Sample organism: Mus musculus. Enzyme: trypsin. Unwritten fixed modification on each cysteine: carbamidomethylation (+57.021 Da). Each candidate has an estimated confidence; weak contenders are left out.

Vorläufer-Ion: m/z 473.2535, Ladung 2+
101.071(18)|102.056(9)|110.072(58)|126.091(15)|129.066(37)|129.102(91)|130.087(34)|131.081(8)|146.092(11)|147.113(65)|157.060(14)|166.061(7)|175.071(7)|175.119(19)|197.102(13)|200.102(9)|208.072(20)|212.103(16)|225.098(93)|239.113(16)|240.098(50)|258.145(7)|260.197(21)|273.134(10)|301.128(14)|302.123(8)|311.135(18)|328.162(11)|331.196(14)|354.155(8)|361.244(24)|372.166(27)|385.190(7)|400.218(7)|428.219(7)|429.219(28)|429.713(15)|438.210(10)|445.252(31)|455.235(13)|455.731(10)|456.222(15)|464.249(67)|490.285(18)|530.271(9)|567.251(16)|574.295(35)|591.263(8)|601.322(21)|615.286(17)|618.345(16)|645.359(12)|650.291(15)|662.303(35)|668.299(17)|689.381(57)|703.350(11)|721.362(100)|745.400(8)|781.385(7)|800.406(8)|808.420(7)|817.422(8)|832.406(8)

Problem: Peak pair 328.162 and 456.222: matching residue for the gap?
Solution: Peak-to-peak difference 128.060; matches glutamine (Q), residue mass 128.059.

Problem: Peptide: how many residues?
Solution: Its length is 8 residues.

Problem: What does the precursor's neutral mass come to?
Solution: Computed: 944.492 Da. Method: (m/z − 1.00728) × 2.

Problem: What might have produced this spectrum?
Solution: QQAQETLK
Confidence: 99%

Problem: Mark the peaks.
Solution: 147.113 y1 | 260.197 y2 | 361.244 y3 | 490.285 y4 | 618.345 y5 | 689.381 y6 | 328.162 b3 | 456.222 b4 | 129.102 y1-H2O | 130.087 y1-NH3 | 601.322 y5-NH3 | 400.218 y7-H2O(2+) | 239.113 b2-H2O | 240.098 b2-NH3 | 311.135 b3-NH3 | 438.210 b4-H2O | 567.251 b5-H2O | 668.299 b6-H2O | 781.385 b7-H2O | 101.071 a1 | 464.249 p-H2O(2+) | 102.056 imm(E)

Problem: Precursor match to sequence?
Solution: Theoretical m/z 473.2536; mass error -0.3 ppm.